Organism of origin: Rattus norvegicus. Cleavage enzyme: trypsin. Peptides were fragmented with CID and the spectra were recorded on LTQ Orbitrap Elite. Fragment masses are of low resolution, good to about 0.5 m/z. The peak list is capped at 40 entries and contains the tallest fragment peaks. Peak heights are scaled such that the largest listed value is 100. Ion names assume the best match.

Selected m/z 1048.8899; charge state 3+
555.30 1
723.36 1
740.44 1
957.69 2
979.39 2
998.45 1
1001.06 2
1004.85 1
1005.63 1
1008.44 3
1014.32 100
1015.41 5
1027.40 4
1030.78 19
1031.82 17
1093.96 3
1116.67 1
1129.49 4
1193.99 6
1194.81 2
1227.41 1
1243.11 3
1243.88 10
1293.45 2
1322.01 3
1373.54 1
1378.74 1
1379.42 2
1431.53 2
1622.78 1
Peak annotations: 1431.53 [y26++], 555.30 [b6+], 1622.78 [b16+], 1027.40 [b20++]
Assignment: GLIDGVVEADLVEALQEFGPISYVVVM(cam)PK
Posterior probability: 25%
Other possibilities: none of these (75%)